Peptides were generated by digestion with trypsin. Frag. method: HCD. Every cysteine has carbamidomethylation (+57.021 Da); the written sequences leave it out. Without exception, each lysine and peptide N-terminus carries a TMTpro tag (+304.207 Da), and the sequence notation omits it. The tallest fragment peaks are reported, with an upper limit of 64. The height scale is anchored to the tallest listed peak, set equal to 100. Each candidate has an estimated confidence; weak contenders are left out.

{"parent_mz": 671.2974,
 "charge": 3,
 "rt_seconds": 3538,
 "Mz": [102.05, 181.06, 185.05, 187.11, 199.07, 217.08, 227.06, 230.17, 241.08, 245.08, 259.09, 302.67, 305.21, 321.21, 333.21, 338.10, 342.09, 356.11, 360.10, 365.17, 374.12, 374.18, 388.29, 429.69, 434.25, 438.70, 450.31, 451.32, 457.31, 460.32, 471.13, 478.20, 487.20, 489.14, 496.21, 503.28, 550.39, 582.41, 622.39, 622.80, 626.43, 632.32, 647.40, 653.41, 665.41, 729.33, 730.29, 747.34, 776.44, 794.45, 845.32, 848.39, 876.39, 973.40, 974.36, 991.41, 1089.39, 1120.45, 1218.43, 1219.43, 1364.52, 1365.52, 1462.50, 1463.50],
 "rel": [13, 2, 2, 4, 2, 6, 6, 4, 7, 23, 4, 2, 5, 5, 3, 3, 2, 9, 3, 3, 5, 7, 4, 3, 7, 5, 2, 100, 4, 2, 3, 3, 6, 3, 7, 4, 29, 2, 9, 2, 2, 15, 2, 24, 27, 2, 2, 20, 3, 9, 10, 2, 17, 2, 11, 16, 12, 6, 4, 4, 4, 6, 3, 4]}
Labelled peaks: 102.05 immonium E; 217.08 internal ED-CO; 227.06 internal ED-H2O; 241.08 internal EE-H2O; 245.08 internal ED; 259.09 internal EE; 305.21 cleaved tag; 333.21 y3^2+; 342.09 internal DED-H2O; 356.11 internal EDE-H2O; 360.10 internal DED; 374.12 internal EDE; 434.25 b1; 451.32 y1; 489.14 internal EDED; 503.28 b2-H3PO4; 550.39 y2; 632.32 b3-H3PO4; 647.40 y3-H2O; 665.41 y3; 730.29 b3; 747.34 b4-H3PO4; 776.44 y4-H2O; 794.45 y4; 845.32 b4; 876.39 b5-H3PO4; 974.36 b5; 991.41 b6-H3PO4; 1089.39 b6; 1120.45 b7-H3PO4; 1218.43 b7; 1219.43 b7 13C; 1364.52 b9-H3PO4; 1365.52 b9-H3PO4 13C; 1462.50 b9; 1463.50 b9 13C
Candidate sequences:
1. ES(+79.97)EDEDEEDVK (0.99)
Molecular formula: C67[13C]14H129N14[15N]4O38P; Theoretical neutral mass: 2010.8804 Da; Error: -5.0 ppm; Explained intensity: 77%; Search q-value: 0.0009; Peptide ends: one end was not made by the enzyme; Order taken from the database: S2-E3